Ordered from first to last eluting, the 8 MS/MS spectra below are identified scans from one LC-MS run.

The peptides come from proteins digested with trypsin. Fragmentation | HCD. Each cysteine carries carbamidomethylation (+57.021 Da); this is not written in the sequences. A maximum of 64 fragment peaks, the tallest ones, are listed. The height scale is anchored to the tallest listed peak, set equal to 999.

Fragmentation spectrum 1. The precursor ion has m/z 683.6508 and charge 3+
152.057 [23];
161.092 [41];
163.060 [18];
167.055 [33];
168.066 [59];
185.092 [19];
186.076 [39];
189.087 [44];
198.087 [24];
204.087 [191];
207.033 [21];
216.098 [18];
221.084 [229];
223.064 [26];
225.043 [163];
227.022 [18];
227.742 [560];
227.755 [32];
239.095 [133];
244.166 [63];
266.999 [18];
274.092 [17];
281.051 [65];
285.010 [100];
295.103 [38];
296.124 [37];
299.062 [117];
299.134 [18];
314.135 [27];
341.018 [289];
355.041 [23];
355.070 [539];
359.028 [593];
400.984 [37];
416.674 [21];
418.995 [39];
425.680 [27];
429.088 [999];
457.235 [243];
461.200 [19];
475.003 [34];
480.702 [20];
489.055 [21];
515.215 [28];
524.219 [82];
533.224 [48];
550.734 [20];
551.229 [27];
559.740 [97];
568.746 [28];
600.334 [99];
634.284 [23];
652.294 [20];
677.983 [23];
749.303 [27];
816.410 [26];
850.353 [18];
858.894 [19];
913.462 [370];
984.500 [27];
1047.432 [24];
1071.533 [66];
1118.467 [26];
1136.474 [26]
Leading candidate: TSQGSSSNTQSAPSEPASTPK (firm)
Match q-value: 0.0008; Observed mass: 2047.931 Da; Order taken from the database: T1-S2, Q3-S5, S6-N8, S14-E15, P16-T19, P20-K21
Assignments:
m/z 161.092: a2
m/z 189.087: b2
m/z 244.166: y2
m/z 299.134: b3-H2O
m/z 457.235: y9^2
m/z 461.200: b5
m/z 600.334: y6
m/z 749.303: b8
m/z 816.410: y8
m/z 850.353: b9
m/z 913.462: y9
m/z 984.500: y10
m/z 1047.432: b11-H2O
m/z 1071.533: y11
m/z 1118.467: b12-H2O
m/z 1136.474: b12

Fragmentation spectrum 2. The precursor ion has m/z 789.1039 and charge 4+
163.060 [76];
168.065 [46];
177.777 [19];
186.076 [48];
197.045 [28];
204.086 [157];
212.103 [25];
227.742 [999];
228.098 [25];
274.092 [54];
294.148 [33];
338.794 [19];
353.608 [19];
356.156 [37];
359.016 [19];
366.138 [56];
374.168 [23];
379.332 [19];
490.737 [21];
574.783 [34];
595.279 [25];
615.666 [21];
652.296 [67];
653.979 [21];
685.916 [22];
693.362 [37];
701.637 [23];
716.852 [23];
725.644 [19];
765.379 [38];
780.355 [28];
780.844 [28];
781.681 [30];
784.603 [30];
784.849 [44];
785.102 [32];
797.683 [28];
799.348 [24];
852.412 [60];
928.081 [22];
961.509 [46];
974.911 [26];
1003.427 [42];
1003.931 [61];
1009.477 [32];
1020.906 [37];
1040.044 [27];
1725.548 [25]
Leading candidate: SGTQPSSCSSEVSKPDGAGEGPAQSLTEQM[+15.9949]K (good)
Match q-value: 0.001; Observed mass: 3152.386 Da; Order taken from the database: S1-Q4, P5-E20, P22-A23, T27-Q29, M30-K31
Assignments:
m/z 228.098: b3-H2O
m/z 294.148: y2
m/z 356.156: b4-H2O
m/z 374.168: b4
m/z 490.737: y8^2
m/z 574.783: y10^2
m/z 652.296: y5
m/z 765.379: y6
m/z 784.603: precursor-H2O^4
m/z 784.849: precursor-NH3^4
m/z 785.102: precursor-NH3^4 13C
m/z 852.412: y7
m/z 974.911: b20^2
m/z 1003.427: b21^2
m/z 1003.931: b21^2 13C

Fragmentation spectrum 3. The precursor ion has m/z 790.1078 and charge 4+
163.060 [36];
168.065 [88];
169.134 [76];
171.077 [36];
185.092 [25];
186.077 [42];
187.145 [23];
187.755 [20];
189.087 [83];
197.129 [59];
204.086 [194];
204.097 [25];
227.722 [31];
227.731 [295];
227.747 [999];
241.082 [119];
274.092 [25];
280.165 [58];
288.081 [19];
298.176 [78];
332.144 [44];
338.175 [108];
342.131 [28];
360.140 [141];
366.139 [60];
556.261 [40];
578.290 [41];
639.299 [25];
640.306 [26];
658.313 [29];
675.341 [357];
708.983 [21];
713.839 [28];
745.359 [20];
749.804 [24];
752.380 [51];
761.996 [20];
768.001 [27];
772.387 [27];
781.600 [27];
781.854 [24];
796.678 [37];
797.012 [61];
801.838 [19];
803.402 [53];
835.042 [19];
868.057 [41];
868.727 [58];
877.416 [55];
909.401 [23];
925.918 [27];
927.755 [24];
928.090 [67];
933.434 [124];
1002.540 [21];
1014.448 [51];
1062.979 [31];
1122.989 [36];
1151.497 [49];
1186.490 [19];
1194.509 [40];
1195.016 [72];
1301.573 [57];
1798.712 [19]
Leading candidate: [+42.0106]-TDTPVTLSGSECNGDRPPENGQQPSSQTR (good)
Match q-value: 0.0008; Observed mass: 3156.402 Da; Order taken from the database: T1-T3, P4-V5, T6-L7, S8-E11, C12-N13, G14-Q22, S25-R29
Assignments:
m/z 241.082: b2-H2O
m/z 280.165: int. TPV-H2O
m/z 298.176: int. TPV
m/z 332.144: a3
m/z 338.175: y6^2
m/z 342.131: b3-H2O
m/z 360.140: b3
m/z 556.261: b5
m/z 578.290: y5
m/z 639.299: b6-H2O
m/z 658.313: y6-NH3
m/z 675.341: y6
m/z 752.380: b7-H2O
m/z 796.678: y22^3
m/z 797.012: y22^3 13C
m/z 803.402: y7
m/z 868.057: y24^3
m/z 877.416: y16^2
m/z 925.918: y17-NH3^2
m/z 933.434: y26^3
m/z 1014.448: y18^2
m/z 1194.509: y22^2
m/z 1195.016: y22^2 13C
m/z 1301.573: y24^2

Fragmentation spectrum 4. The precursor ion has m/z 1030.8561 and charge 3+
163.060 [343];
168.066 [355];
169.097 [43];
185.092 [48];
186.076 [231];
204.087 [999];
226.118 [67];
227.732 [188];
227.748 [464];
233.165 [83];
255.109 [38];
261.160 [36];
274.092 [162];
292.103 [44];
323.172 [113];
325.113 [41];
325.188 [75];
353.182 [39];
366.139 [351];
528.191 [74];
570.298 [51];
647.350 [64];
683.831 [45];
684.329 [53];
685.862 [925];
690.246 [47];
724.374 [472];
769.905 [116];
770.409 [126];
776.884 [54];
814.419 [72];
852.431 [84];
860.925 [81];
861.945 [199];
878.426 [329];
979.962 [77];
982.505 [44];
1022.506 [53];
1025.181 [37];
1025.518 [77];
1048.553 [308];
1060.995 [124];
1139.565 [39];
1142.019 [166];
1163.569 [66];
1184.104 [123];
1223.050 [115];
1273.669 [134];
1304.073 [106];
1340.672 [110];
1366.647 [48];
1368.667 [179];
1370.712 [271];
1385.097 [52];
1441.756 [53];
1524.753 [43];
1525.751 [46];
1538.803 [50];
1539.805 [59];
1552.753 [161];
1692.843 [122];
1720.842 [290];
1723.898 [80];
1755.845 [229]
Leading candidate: ANSVQASRPAPASMPSPAPPQPVQPGPPGGSR (good)
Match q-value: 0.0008; Observed mass: 3089.546 Da; Order taken from the database: A1-R8, P9-A10, P11-M14, P15-S16, P20-Q21, P22-V23, P25-G26, P27-R32
Assignments:
m/z 255.109: b3-H2O
m/z 323.172: int. PPQ
m/z 325.188: int. QPV
m/z 353.182: int. PSPA
m/z 570.298: y6
m/z 647.350: int. PPQPVQ
m/z 685.862: y14^2
m/z 724.374: y8
m/z 769.905: y16^2
m/z 770.409: y16^2 13C
m/z 776.884: b16^2
m/z 814.419: b8
m/z 852.431: y9
m/z 860.925: b18^2
m/z 861.945: y18^2
m/z 982.505: b10
m/z 1025.181: precursor-NH3^3
m/z 1025.518: precursor-NH3^3 13C
m/z 1048.553: y11
m/z 1184.104: b24^2
m/z 1273.669: y13
m/z 1340.672: a14
m/z 1368.667: b14
m/z 1370.712: y14
m/z 1441.756: y15
m/z 1524.753: a16
m/z 1525.751: a16 13C
m/z 1538.803: y16
m/z 1539.805: y16 13C
m/z 1552.753: b16
m/z 1692.843: a18
m/z 1720.842: b18

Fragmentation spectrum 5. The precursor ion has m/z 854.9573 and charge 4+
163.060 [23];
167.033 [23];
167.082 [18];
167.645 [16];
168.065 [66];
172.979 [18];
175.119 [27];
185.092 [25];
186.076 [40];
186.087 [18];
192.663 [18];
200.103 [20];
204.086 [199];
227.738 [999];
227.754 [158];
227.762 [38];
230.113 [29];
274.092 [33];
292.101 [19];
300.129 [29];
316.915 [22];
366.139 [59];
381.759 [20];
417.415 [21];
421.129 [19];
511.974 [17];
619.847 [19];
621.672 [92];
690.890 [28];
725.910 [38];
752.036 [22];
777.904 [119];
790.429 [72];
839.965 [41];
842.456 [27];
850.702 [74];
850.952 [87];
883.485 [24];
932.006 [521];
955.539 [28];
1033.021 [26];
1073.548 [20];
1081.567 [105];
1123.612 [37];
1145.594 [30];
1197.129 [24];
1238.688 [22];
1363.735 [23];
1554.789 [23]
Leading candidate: KMLAAQAQLATQGGGQPSVEAPAAPRPTATQLTR (good)
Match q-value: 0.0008; Observed mass: 3415.800 Da; Order taken from the database: K1-Q8, A10-T11, G13-Q16, V19-E20, A21-T33
Assignments:
m/z 175.119: y1
m/z 300.129: int. QGGG
m/z 621.672: y18^3
m/z 725.910: y14^2
m/z 777.904: b16^2
m/z 839.965: y16^2
m/z 842.456: b8
m/z 850.702: precursor-NH3^4
m/z 850.952: precursor-NH3^4 13C
m/z 883.485: y17^2
m/z 932.006: y18^2
m/z 955.539: b9
m/z 1081.567: y22^2
m/z 1123.612: y10-NH3
m/z 1145.594: y23^2
m/z 1554.789: b16

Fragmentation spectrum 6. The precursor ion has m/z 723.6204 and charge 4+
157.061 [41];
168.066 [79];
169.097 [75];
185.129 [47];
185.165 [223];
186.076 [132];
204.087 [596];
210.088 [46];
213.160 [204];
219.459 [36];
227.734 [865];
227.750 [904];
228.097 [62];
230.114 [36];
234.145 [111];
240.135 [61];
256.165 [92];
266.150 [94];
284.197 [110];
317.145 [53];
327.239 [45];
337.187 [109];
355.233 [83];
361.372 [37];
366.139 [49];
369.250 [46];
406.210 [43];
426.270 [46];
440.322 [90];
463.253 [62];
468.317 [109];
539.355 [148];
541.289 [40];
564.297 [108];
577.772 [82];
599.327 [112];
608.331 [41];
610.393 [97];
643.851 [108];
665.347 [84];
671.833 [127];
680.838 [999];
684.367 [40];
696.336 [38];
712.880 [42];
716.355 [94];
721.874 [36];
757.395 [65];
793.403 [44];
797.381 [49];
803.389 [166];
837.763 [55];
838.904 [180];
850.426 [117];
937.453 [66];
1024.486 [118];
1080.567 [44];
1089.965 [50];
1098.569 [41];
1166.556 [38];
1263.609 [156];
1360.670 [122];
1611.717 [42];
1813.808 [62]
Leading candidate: VLAALAASTGSSSVASSAPPAASSGQTTTQSK (firm)
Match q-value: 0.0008; Observed mass: 2890.452 Da; Order taken from the database: V1-L2, S8-V14, T29-Q30, S31-K32
Assignments:
m/z 169.097: int. AP
m/z 185.129: int. LA
m/z 185.165: a2
m/z 213.160: b2
m/z 230.114: int. QT
m/z 234.145: y2
m/z 240.135: int. PAA
m/z 256.165: int. LAA
m/z 266.150: int. APP
m/z 284.197: b3
m/z 317.145: int. TQS
m/z 327.239: a4
m/z 337.187: int. APPA
m/z 355.233: b4
m/z 369.250: int. LAAL
m/z 440.322: a5
m/z 463.253: y4
m/z 468.317: b5
m/z 539.355: b6
m/z 564.297: y5
m/z 610.393: b7
m/z 665.347: y6
m/z 671.833: y14-H2O^2
m/z 680.838: y14^2
m/z 716.355: y15^2
m/z 793.403: y7
m/z 803.389: y17^2
m/z 838.904: y18^2
m/z 850.426: y8
m/z 937.453: y9
m/z 1024.486: y10
m/z 1098.569: b13-H2O
m/z 1166.556: y12
m/z 1263.609: y13
m/z 1360.670: y14

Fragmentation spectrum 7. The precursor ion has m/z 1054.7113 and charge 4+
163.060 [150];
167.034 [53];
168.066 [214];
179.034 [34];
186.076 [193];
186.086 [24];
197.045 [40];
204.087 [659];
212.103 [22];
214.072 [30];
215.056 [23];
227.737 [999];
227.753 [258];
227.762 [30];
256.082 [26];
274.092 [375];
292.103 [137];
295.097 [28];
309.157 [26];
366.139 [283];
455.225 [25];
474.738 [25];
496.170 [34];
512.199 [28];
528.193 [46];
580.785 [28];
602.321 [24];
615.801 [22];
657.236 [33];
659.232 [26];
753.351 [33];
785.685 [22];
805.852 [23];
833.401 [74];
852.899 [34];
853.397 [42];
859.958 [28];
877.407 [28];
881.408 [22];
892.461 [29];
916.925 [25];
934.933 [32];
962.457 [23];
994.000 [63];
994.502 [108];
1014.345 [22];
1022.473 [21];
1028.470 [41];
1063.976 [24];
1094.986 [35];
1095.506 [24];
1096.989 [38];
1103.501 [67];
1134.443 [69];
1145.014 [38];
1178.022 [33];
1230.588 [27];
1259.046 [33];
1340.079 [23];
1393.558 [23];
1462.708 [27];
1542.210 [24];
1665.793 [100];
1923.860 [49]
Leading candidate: NPHVQQAAQNAAM[+15.9949]GAAQGAMNQPQTQYSATPNYTYSNEM[+15.9949] (good)
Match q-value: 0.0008; Observed mass: 4214.816 Da; Order taken from the database: N1-P2, H3-A12, M13-A15, A16-Q17, M20-Q22, P23-Y27, S28-T30, P31-T34, S36-N37, E38-M39
Assignments:
m/z 212.103: b2
m/z 295.097: y2
m/z 496.170: y4
m/z 615.801: b12^2
m/z 659.232: y5
m/z 753.351: b15^2
m/z 852.899: b17^2
m/z 853.397: b17^2 13C
m/z 881.408: b18^2
m/z 916.925: b19^2
m/z 1094.986: b22-NH3^2
m/z 1103.501: b22^2
m/z 1134.443: y9
m/z 1230.588: b12
m/z 1393.558: y12

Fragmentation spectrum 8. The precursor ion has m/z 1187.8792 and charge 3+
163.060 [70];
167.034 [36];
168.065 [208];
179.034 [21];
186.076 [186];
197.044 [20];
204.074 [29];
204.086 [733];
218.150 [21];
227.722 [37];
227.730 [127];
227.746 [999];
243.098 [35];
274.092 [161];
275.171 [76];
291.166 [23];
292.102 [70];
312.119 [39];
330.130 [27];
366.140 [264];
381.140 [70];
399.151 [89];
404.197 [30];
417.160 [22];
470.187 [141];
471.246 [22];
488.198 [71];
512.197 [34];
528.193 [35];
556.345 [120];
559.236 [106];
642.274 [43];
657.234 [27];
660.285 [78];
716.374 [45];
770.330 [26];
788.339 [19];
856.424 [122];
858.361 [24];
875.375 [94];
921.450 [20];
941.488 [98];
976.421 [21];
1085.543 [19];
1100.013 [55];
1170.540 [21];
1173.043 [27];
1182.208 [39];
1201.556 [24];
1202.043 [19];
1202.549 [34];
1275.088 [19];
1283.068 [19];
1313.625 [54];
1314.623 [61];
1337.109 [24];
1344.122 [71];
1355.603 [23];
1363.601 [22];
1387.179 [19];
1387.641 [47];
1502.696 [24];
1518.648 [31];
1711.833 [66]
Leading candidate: [+42.0106]-AESSAATQSPSVSSSSSGAEPSTLGGGGGSPGACPALGAK (good)
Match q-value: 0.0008; Observed mass: 3560.616 Da; Order taken from the database: A1-E2, P10-V12, S13-E20, P21-L24, G29-S30, P31-A33, P35-L37, A39-K40
Assignments:
m/z 218.150: y2
m/z 243.098: b2
m/z 275.171: y3
m/z 312.119: b3-H2O
m/z 330.130: b3
m/z 399.151: b4-H2O
m/z 417.160: b4
m/z 470.187: b5-H2O
m/z 471.246: y10^2
m/z 488.198: b5
m/z 556.345: y6
m/z 559.236: b6
m/z 642.274: b7-H2O
m/z 660.285: b7
m/z 716.374: y7
m/z 770.330: b8-H2O
m/z 788.339: b8
m/z 856.424: y20^2
m/z 875.375: b9
m/z 941.488: y10
m/z 1085.543: y12
m/z 1182.208: precursor-NH3^3
m/z 1202.549: y28^2
m/z 1313.625: y16
m/z 1314.623: y16 13C
m/z 1344.122: y31^2
m/z 1387.641: y32^2
m/z 1711.833: y20